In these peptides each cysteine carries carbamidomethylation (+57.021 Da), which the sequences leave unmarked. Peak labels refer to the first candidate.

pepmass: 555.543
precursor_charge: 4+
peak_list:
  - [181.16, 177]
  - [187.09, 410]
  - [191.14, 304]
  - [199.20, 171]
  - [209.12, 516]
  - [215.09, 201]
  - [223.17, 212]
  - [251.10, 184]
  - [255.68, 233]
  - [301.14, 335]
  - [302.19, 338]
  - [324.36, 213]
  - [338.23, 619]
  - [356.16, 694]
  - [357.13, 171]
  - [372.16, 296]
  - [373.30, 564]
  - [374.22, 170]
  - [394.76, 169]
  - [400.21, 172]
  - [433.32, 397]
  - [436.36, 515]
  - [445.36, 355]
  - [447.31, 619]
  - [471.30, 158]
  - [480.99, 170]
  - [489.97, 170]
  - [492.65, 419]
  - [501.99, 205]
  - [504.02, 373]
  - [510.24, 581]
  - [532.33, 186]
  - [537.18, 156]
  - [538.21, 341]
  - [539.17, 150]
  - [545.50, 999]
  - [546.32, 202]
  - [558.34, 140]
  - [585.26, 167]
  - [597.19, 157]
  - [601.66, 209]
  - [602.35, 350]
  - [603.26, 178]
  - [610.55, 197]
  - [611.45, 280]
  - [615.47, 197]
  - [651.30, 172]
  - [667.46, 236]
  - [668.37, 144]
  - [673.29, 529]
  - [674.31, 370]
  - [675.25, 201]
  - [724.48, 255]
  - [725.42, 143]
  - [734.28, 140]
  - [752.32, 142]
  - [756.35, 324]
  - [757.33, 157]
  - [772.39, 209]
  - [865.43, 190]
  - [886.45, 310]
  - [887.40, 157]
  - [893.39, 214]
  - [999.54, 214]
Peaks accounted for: 302.19: y2 | 373.30: y3 | 187.09: y3^2+ | 510.24: y4 | 255.68: y4^2+ | 673.29: y5 | 772.39: y6 | 886.45: y7 | 999.54: y8 | 356.16: b3 | 756.35: b7 | 893.39: b8 | 447.31: b8^2+ | 504.02: b9^2+ | 667.46: b12^2+ | 445.36: b12^3+ | 724.48: b13^2+ | 191.14: a2 | 865.43: a8 | 357.13: b3 13C | 374.22: y3 13C | 757.33: b7 13C | 887.40: y7 13C
Candidate: FAHIDGDHLTLLNVYHAFK[Label:13C(6)15N(2)] (0.99)
Elemental formula: C98[13C]6H151N25[15N]2O27 | Calculated mass: 2218.1415 Da | Matched intensity: 42% | Bond coverage: 11 of 18 | Protein: ATP-dependent RNA helicase DHX15 (DHX15, O43143) | Location: 617-635 | Taxon: Homo sapiens | Observed mass: 2218.143 Da | Residues whose order the peaks leave open: F1-H3, I4-D7, T10-L11, F18-K19

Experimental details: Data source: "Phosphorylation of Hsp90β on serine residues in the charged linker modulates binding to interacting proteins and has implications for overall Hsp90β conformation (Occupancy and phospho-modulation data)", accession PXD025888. Sample source (organism): Homo sapiens. Spectrometer: Orbitrap Fusion. Fragment m/z values are accurate only to about 0.5.